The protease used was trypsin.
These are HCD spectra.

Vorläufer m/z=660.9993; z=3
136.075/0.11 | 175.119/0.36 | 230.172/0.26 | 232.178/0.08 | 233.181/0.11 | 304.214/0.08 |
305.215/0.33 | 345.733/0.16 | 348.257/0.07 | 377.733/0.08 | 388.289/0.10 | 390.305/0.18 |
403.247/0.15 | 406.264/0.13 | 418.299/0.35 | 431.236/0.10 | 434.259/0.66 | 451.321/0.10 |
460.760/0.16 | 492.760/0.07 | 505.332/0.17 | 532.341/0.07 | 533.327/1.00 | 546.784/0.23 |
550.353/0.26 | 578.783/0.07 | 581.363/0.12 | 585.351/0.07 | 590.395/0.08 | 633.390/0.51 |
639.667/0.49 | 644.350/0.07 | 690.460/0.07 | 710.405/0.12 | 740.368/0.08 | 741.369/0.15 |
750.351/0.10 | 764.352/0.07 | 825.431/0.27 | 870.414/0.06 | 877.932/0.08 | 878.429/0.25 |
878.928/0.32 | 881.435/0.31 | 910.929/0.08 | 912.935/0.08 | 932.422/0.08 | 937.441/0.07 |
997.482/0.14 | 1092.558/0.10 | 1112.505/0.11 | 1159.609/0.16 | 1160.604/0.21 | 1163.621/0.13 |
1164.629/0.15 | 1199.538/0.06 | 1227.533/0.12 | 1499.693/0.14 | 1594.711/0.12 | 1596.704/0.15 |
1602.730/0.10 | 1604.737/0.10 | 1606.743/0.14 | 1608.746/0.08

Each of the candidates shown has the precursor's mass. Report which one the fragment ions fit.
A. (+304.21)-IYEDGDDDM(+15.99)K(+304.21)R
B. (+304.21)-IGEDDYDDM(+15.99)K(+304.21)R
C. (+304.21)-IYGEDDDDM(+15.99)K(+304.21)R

A
A count of matched b and y ions gives 12 for A, 8 for B and 9 for C.

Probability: 99%
Peak assignments: 136.08 imm. Y | 175.12 y1 | 304.21 y2++ | 305.22 cleaved tag | 345.73 y3-CH4SO++ | 377.73 y3++ | 390.31 a1 | 418.30 b1 | 460.76 y5-CH4SO++ | 492.76 y5++ | 546.78 y7-CH4SO++ | 578.78 y7++ | 581.36 b2 | 590.40 y2-NH3 | 639.67 precursor-CH4SO+++ | 690.46 y3-CH4SO | 710.41 b3 | 825.43 b4 | 997.48 b6 | 1092.56 y7-CH4SO | 1112.51 b7 | 1199.54 a8 | 1227.53 b8 | 1499.69 y10-CH4SO